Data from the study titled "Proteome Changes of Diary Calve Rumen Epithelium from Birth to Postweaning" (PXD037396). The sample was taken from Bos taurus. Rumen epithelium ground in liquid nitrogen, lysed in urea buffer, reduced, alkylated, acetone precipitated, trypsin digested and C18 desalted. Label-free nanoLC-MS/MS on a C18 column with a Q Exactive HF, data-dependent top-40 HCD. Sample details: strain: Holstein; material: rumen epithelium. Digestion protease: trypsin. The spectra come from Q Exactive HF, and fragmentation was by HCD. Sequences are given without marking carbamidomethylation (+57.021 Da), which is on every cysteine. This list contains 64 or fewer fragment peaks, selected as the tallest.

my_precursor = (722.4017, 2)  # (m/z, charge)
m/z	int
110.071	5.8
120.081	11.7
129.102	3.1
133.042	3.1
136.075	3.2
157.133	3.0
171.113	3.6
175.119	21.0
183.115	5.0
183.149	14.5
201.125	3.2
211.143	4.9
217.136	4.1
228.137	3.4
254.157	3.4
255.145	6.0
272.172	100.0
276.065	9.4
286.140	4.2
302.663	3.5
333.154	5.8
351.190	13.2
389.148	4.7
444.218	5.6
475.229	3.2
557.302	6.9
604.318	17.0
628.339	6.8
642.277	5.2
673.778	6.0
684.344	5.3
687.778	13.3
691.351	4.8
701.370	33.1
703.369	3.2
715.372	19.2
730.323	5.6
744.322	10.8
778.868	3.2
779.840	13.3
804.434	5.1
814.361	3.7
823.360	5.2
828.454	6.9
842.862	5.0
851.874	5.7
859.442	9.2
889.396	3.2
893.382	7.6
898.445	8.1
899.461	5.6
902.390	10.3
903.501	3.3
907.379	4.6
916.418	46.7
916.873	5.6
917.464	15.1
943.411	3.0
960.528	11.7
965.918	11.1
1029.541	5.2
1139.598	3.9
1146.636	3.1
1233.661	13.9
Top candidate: PISSVGVLGLGTMGR (prob. 85%)
Molecular formula: C62H110N18O19S | Monoisotopic mass: 1442.7915 Da | Intensity explained: 14% | Bond coverage: 7 of 14 | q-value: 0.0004 | Order not shown by the fragments: P1-I2, S4-V5, G9-G14
Assigned peaks: {"y1": 175.119, "a2": 183.149, "y13": 1233.661, "y10": 960.528, "y8": 804.434, "b2": 211.143, "y7": 691.351, "y9": 903.501, "y12": 1146.636}